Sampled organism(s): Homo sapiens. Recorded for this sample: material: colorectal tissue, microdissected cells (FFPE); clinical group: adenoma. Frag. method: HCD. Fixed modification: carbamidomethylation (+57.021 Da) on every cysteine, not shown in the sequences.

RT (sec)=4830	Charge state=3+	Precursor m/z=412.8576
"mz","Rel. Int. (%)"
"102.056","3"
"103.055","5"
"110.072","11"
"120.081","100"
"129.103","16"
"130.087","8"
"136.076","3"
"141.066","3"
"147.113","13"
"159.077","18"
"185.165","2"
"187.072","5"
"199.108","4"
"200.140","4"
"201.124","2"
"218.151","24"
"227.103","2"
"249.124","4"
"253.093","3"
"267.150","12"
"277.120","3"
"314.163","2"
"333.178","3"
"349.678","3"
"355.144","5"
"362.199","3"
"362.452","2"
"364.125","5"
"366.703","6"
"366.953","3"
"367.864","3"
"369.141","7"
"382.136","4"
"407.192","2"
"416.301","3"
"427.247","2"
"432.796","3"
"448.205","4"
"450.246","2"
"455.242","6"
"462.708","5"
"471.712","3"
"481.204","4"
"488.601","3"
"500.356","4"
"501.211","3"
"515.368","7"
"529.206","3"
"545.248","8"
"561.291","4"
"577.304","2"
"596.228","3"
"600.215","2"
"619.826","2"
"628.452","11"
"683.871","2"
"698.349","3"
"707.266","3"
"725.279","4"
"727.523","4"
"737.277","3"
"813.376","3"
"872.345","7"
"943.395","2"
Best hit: FFEDHIDDAK (confidence 99%)
PTMs: none
Mass error: +4.1 ppm
Taxon: Homo sapiens
Neutral mass: 1235.551 Da
Order taken from the database: none
Ion assignments: 147.11: y1, 218.15: y2, 333.18: y3, 448.21: y4, 561.29: y5, 698.35: y6, 349.68: y6^2, 813.38: y7, 407.19: y7^2, 471.71: y8^2, 545.25: y9^2, 129.10: y1-H2O, 130.09: y1-NH3, 200.14: y2-H2O, 201.12: y2-NH3, 462.71: y8-H2O^2, 267.15: a2, 159.08: DA-CO internal, 187.07: DA internal, 249.12: FE-CO internal, 253.09: DH internal, 277.12: FE internal, 364.13: EDH-H2O internal, 382.14: EDH internal, 481.20: DHID internal, 529.21: FEDH internal, 102.06: E immonium, 110.07: H immonium, 120.08: F immonium